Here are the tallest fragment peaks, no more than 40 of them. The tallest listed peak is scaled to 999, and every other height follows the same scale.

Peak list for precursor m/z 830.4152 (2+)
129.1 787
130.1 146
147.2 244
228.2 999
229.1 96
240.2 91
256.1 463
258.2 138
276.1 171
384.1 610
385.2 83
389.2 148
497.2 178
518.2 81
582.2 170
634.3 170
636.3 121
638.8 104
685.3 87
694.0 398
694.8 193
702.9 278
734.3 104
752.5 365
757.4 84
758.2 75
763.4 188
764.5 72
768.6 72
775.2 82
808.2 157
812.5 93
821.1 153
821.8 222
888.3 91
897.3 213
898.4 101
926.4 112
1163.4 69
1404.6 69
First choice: [Carbamidomethyl]-VVQLHEYSEELEK
How sure: fairly confident
Modified residues: carbamidomethylation on the N-terminus | Precursor error: +0.4 ppm | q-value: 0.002 | Protein: Structural maintenance of chromosomes protein 1A (Smc1a, Q9CU62) | Location: 111-123 | Stretches of unproven order: S8-E9
Peak assignments: 147.2 (y1) | 276.1 (y2) | 389.2 (y3) | 518.2 (y4) | 734.3 (y6) | 897.3 (y7) | 1163.4 (y9) | 582.2 (y9++) | 638.8 (y10++) | 1404.6 (y11) | 702.9 (y11++) | 752.5 (y12++) | 256.1 (b2) | 384.1 (b3) | 497.2 (b4) | 634.3 (b5) | 763.4 (b6) | 926.4 (b7) | 636.3 (b10++) | 757.4 (b12++) | 258.2 (y2-H2O) | 694.0 (y11-H2O++) | 129.1 (a1) | 228.2 (a2) | 821.1 (precursor-H2O++) | 385.2 (b3 isotope) | 764.5 (b6 isotope) | 898.4 (y7 isotope)

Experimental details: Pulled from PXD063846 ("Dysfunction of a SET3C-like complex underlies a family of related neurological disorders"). Taxon: Mus musculus. Conditions of this sample: material: cells; treatment: bait: wild-type EGFP-ANKRD11. The protease used was trypsin. Acquired with HCD fragmentation. Fragment masses are of low resolution, good to about 0.5 m/z.